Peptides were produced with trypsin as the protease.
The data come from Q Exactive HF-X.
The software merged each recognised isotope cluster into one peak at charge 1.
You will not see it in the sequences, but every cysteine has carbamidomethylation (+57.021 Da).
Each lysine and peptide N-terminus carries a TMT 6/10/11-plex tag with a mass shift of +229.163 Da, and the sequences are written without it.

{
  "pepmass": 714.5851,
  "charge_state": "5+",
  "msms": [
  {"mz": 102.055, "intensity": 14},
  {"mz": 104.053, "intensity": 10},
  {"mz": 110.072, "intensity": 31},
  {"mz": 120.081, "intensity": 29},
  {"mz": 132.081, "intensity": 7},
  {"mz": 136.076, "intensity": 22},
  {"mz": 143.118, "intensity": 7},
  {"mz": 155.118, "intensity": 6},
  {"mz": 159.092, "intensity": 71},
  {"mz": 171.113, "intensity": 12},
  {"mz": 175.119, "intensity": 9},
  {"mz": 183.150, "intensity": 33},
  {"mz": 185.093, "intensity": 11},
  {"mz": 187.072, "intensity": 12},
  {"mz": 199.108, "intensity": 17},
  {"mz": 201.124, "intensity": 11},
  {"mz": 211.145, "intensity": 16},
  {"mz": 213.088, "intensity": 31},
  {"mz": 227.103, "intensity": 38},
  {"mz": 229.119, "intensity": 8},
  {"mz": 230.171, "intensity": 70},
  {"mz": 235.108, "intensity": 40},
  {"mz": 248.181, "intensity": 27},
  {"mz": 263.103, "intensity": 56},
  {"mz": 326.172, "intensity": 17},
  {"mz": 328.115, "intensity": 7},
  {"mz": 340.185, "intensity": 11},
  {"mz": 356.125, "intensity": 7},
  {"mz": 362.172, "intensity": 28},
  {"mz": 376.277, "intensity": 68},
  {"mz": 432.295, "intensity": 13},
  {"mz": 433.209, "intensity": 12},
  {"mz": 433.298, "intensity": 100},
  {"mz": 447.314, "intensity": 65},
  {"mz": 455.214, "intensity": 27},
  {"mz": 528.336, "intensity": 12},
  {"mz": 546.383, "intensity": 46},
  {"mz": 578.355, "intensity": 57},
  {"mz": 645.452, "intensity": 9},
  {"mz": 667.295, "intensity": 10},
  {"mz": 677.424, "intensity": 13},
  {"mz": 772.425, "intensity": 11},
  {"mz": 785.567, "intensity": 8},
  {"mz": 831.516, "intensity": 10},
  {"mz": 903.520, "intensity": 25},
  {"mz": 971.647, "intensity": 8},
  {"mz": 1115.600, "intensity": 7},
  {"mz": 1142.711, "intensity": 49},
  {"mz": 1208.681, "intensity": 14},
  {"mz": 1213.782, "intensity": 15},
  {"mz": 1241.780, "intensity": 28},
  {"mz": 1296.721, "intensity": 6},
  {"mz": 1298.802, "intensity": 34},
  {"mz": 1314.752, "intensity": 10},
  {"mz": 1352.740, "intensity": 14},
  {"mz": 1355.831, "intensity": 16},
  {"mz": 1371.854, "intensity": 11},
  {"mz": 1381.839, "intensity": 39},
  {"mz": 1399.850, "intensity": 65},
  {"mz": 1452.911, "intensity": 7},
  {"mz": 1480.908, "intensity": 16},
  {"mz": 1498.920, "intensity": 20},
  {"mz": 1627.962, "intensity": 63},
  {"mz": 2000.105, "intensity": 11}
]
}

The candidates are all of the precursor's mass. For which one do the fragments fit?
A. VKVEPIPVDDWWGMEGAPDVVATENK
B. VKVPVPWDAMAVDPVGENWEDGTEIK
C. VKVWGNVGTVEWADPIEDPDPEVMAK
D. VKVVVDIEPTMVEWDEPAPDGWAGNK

C: VKVWGNVGTVEWADPIEDPDPEVMAK. Count the b and y ions that match: 2 for A, 2 for B, 15 for C and 2 for D.

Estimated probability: 99%
Fragment ions:
ion	m/z
y1+ +K	376.277
y2+ +A	447.314
y3+ +M	578.355
y4+ +V	677.424
y6+ +PE	903.520
y8+ +PD	1115.600
b3+ +VKV	785.567
b4+ +W	971.647
b6+ +GN	1142.711
b7+ +V	1241.780
b8+ +G	1298.802
b9+ +T	1399.850
b10+ +V	1498.920
b11+ +E	1627.962
b14+ +WAD	2000.105
b9-H2O+	1381.839
b10-H2O+	1480.908
a7+	1213.782
a9+	1371.854
int(PI-CO)	183.150
int(DP-CO)	185.093
int(AD)	187.072
int(PE-CO)	199.108
int(TV)	201.124
int(PI)	211.145
int(DP)	213.088
int(PE)	227.103
int(VE)	229.119
int(DPI)	326.172
int(DPD)	328.115
int(PIE)	340.185
int(DPIE)	455.214
int(PIEDPD)	667.295
imm E	102.055
imm M	104.053
imm W	159.092
intact tag	230.171